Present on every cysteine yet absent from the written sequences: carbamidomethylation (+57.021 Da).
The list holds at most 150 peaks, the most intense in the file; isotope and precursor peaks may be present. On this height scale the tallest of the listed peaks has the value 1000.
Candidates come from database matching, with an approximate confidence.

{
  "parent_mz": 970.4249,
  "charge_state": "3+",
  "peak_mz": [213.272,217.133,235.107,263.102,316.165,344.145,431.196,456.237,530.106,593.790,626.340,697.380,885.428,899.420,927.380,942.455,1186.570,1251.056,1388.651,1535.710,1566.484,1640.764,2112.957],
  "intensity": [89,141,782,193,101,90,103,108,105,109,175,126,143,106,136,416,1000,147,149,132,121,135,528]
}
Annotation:
mz,ion
456.237,y4
626.340,y6
697.380,y7
885.428,y9
942.455,y10
1186.570,y12
593.790,y12(2+)
1388.651,y14
1535.710,y15
899.420,y17(2+)
2112.957,y20
263.102,b2
235.107,a2
316.165,int. PFA
431.196,int. DPFA
Leading candidate: DFFGTNDPFADFFSDPFGGMAGLGSHR [strong, 90%]
Mods: none; Chemical formula: C133H177N33O40S; Monoisotopic mass: 2908.2551 Da; Cleavages seen: 11 of 26; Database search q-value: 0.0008; Protein's organism: Nematostella vectensis; Order not shown by the fragments: D1-F2, F3-D7, P8-A10, D11-F12, S14-D15, P16-F17, G19-M20, G22-L23, G24-R27

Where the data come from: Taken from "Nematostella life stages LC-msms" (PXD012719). The sample originates from Nematostella vectensis. Proteins were proteolysed with trypsin. Instrument used: Q Exactive. The software merged each recognised isotope cluster into one peak at charge 1.